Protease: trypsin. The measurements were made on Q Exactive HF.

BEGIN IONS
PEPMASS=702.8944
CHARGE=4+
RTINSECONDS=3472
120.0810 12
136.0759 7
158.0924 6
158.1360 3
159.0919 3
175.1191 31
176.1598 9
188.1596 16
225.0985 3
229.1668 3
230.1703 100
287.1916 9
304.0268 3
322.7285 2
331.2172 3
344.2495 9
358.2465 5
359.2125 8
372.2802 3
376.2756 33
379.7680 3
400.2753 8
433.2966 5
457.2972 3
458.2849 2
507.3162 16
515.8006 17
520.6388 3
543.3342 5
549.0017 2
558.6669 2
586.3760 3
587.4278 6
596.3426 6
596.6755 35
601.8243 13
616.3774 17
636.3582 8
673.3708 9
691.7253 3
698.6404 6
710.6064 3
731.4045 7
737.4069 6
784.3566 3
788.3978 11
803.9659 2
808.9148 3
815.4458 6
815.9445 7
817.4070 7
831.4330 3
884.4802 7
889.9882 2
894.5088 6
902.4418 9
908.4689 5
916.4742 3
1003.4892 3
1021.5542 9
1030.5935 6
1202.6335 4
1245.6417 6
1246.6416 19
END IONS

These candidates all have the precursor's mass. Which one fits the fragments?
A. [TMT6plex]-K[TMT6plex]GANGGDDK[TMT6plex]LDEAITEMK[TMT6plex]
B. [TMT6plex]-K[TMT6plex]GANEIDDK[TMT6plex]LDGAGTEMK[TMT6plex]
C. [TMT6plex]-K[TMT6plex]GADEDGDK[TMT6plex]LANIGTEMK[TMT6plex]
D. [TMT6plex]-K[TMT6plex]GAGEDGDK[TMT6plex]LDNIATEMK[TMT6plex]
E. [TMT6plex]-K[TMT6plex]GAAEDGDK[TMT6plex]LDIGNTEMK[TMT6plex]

[TMT6plex]-K[TMT6plex]GAAEDGDK[TMT6plex]LDIGNTEMK[TMT6plex], listed as E.

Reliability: 0.99
Identified fragments: 230.1703 (intact tag); 322.7285 (b2^2); 358.2465 (b3^2); 376.2756 (y1); 458.2849 (b5^2); 507.3162 (y2); 515.8006 (b6^2); 520.6388 (b9^3); 586.3760 (internal-DK[TMT6plex]L); 587.4278 (b1); 596.6755 (b11^3); 601.8243 (b8^2); 636.3582 (y3); 698.6404 (precursor-NH3^4); 737.4069 (y4); 803.9659 (y10^2); 889.9882 (y12^2); 894.5088 (b11^2); 908.4689 (y6); 1021.5542 (y7); 1030.5935 (b6); 1202.6335 (b8)